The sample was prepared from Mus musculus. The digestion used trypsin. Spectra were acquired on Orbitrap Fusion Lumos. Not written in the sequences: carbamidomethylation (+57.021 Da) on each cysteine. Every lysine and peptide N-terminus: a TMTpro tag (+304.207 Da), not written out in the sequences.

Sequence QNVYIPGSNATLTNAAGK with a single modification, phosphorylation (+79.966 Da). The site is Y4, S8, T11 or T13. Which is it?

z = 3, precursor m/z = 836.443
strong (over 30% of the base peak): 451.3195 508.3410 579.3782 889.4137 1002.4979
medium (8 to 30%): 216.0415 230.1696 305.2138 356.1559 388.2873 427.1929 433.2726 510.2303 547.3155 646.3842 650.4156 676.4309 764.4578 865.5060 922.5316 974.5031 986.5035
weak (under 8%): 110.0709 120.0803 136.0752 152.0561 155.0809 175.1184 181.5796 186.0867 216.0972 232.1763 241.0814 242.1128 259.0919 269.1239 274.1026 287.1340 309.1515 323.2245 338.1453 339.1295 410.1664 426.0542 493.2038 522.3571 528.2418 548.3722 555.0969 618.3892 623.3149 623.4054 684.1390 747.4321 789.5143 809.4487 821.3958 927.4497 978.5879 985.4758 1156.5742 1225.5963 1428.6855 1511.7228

The modification must be on Y4, not on S8, to fit b4 at 889.4137, b5 at 1002.4979 and b7 at 1156.5742. b4 at 889.4137, b5 at 1002.4979 and b7 at 1156.5742 can be matched with the modification on Y4, but not with it on T11. Looking at y6 at 865.5060, b4 at 889.4137 and b5 at 1002.4979, the match is with Y4, not with T13. Y4 is the modified position, so the peptide reads QNVY[+79.9663]IPGSNATLTNAAGK.

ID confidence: 0.99
Explained peaks: 451.3195: y1; 508.3410: y2; 579.3782: y3; 650.4156: y4; 764.4578: y5; 865.5060: y6; 978.5879: y7; 433.2726: b1; 547.3155: b2; 646.3842: b3; 889.4137: b4; 1002.4979: b5; 1156.5742: b7; 1428.6855: b10; 747.4321: y5-NH3; 985.4758: b5-NH3; 1225.5963: b8-H2O; 1511.7228: b11-H2O; 618.3892: a3; 974.5031: a5; 155.0809: PG internal; 186.0867: NA internal; 216.0972: TN internal; 242.1128: PGS internal; 269.1239: NAT-H2O internal; 287.1340: NAT internal; 356.1559: PGSN internal; 427.1929: PGSNA internal; 528.2418: PGSNAT internal; 136.0752: imm(Y); 216.0415: imm(Y(ph)); 305.2138: tag ion